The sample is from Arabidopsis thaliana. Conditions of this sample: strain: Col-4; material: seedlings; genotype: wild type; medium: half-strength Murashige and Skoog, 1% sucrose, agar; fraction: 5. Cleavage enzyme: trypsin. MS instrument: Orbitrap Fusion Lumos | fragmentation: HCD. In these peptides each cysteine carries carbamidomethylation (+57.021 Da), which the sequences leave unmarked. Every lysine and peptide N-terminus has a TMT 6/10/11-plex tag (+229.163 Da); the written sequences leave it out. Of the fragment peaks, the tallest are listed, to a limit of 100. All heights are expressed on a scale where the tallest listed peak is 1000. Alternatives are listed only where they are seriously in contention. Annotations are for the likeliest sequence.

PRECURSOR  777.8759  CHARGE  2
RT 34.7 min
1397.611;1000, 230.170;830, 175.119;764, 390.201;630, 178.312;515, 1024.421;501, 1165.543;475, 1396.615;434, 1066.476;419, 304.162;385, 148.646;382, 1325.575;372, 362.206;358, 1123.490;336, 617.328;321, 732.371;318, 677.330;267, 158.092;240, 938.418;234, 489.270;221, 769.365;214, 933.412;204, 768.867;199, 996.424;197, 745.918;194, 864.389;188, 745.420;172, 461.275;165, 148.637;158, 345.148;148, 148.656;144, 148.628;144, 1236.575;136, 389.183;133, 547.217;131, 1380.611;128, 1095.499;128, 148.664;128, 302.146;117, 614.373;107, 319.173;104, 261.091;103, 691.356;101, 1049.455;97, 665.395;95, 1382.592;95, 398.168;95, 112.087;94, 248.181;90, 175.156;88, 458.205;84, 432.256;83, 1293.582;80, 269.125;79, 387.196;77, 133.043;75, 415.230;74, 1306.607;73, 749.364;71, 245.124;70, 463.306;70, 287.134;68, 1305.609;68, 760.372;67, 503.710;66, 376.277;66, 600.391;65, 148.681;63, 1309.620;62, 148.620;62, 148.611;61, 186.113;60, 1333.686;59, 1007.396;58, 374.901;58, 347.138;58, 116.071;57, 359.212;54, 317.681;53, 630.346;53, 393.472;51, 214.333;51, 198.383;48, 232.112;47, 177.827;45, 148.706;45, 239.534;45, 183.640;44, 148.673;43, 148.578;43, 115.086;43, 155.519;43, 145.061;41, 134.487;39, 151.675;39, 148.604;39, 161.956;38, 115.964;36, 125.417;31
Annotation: y1 +R = 175.12, y3 +GS = 319.17, y4 +L = 432.26, y6 +CV = 691.36, y8 +CS = 938.42, y9 +Q = 1066.48, y10 +V = 1165.54, b1 +C = 390.20, b2 +V = 489.27, b3 +Q = 617.33, b5 +CS = 864.39, b6 +C = 1024.42, b7 +V = 1123.49, b8 +L = 1236.58, y1-NH3 = 158.09, y2-NH3 = 245.12, y3-NH3 = 302.15, y4-NH3 = 415.23, y7-H2O = 760.37, y9-NH3 = 1049.46, b6-NH3 = 1007.40, a1 = 362.21, a2 = 461.28, a6 = 996.42, a7 = 1095.50, prec-H2O++ = 768.87, prec-NH3++ = 769.37, internal GS = 145.06, internal SCV = 347.14, imm. R-NH3 = 112.09, imm. C(cam) = 133.04, intact tag = 230.17
First choice: CVQCSCVLGSR
Estimated confidence: 99%
Modified residues: only the fixed ones; Precursor mass error: +3.7 ppm; Share of listed intensity explained: 48%; Bond coverage: 8 of 10; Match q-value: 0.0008; Measured neutral mass: 1553.737 Da; Stretches of unproven order: C4-S5, G9-S10